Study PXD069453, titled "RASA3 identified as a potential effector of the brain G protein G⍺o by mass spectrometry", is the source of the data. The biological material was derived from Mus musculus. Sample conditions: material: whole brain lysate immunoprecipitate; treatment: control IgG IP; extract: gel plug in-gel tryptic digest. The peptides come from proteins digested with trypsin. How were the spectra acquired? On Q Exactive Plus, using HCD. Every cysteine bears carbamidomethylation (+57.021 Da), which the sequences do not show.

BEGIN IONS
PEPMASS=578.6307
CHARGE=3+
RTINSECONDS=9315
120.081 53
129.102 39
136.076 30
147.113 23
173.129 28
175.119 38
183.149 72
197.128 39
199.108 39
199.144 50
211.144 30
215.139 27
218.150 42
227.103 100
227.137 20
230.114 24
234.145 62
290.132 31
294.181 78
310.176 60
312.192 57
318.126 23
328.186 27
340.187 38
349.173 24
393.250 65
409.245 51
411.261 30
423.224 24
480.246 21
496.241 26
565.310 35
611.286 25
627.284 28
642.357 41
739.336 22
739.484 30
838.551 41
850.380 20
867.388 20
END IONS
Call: (ac)-ALTVPELTQQMFDAK (90%)
Elemental formula: C77H124N18O25S | Calculated mass: 1732.8706 Da | Precursor mass error: -0.2 ppm | Share of listed intensity explained: 34% | Measured neutral mass: 1732.870 Da | Order not fixed by the main ion series: A1-L2, V4-Q9, F12-D13
Fragment ions: 147.113 -> y1+, 218.150 -> y2+, 480.246 -> y4+, 611.286 -> y5+, 739.336 -> y6+, 227.137 -> b2+, 328.186 -> b3+, 129.102 -> y1-H2O+, 850.380 -> y7-NH3+, 310.176 -> b3-H2O+, 409.245 -> b4-H2O+, 199.144 -> a2+, 340.187 -> internal PEL, 411.261 -> internal LTVP, 120.081 -> imm. F